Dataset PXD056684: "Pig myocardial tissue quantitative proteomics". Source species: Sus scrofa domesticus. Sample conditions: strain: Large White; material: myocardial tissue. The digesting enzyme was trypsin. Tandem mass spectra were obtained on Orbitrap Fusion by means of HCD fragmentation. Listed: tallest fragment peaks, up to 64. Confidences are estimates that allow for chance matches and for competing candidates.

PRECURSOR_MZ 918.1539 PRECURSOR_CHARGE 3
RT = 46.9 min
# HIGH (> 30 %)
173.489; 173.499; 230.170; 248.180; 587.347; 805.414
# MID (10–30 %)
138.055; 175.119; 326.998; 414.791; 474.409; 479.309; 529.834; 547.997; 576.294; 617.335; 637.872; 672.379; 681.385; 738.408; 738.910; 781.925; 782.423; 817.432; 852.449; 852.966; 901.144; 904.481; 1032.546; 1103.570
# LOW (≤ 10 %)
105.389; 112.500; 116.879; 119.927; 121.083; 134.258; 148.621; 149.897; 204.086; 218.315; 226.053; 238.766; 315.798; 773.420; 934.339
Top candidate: (tmt)-K(tmt)GALETDTSNSSAQVSTVGQASR
Confidence in the match: 0.99
PTMs: a TMT 6/10/11-plex tag on the N-terminus and a TMT 6/10/11-plex tag on K1
Precursor error: -0.2 ppm
Share of listed intensity explained: 49%
Bond coverage: 14 of 22
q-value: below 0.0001
Marked peaks: 175.119 (y1), 617.335 (y6), 805.414 (y8), 904.481 (y9), 1032.546 (y10), 1103.570 (y11), 414.791 (b4(2+)), 479.309 (b5(2+)), 529.834 (b6(2+)), 587.347 (b7(2+)), 637.872 (b8(2+)), 681.385 (b9(2+)), 738.408 (b10(2+)), 781.925 (b11(2+)), 672.379 (b9-H2O(2+)), 852.449 (b13-NH3(2+)), 230.170 (tag ion), 738.910 (b10(2+) 13C), 782.423 (b11(2+) 13C)